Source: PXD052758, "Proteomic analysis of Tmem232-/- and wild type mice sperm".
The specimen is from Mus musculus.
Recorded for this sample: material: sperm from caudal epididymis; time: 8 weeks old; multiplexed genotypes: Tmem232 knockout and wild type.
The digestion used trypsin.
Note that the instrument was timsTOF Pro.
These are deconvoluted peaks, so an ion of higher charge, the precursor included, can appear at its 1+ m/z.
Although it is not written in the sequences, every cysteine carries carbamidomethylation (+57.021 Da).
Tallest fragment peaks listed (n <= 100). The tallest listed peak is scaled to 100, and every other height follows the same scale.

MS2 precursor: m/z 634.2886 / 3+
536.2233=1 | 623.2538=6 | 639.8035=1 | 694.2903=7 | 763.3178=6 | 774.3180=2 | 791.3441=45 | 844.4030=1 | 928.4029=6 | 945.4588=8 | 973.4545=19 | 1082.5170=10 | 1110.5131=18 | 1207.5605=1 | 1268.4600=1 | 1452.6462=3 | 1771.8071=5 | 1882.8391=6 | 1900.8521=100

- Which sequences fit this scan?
  EYRPCGPLHPASCNSR, 99%

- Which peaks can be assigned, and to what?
  1900.85,precursor
791.34,y7
973.45,b8
1110.51,b9
1082.52,a9
945.46,a8
694.29,y6
623.25,y5
763.32,b6
928.40,y8
1771.81,y15
1452.65,y13
774.32,y7-NH3
1207.56,b10
536.22,y4
639.80,b11++

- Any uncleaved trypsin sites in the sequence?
  Count: 0.

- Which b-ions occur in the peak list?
  b6, b8, b9, b10 and b11.

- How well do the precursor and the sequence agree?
  The m/z should be 634.2896 in theory, so the error is -1.5 ppm.

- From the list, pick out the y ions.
  y4, y5, y6, y7, y8, y13 and y15.